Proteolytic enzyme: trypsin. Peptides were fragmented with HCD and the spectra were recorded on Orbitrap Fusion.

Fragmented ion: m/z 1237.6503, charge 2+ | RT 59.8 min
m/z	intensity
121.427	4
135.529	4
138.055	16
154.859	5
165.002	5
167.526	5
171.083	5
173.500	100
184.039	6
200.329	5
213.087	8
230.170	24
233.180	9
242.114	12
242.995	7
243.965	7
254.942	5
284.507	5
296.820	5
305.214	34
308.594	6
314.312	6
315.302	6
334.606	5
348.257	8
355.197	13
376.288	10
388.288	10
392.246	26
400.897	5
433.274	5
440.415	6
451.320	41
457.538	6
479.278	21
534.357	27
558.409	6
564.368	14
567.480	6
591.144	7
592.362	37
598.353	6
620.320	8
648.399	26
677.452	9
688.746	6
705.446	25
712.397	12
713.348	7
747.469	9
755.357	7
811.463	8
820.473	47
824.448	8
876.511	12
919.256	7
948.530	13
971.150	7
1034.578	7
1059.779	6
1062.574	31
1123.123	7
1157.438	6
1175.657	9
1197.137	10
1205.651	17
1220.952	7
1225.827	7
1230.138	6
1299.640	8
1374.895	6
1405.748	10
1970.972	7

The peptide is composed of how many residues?
Its length is 16 residues.

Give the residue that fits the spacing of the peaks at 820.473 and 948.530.
They sit 128.057 apart, and that matches glutamine (Q) (residue mass 128.059).

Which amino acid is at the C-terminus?
Lysine, i.e. K.

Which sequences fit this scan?
(+304.21)-SSLLDQNLTEEEVNM(+15.99)K(+304.21), 0.99

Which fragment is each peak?
451.32 y1 | 598.35 y2 | 712.40 y3 | 811.46 y4 | 1299.64 y8 | 392.25 b1 | 479.28 b2 | 592.36 b3 | 705.45 b4 | 820.47 b5 | 948.53 b6 | 1062.57 b7 | 1175.66 b8 | 1405.75 b10 | 534.36 y2-64 | 648.40 y3-64 | 747.47 y4-64 | 876.51 y5-64 | 564.37 a3 | 677.45 a4 | 1034.58 a7 | 1205.65 precursor-64^2+ | 305.21 tag ion

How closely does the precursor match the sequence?
The computed m/z is 1237.6506; the error is therefore -0.3 ppm.

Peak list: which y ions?
y1, y2, y3, y4 and y8.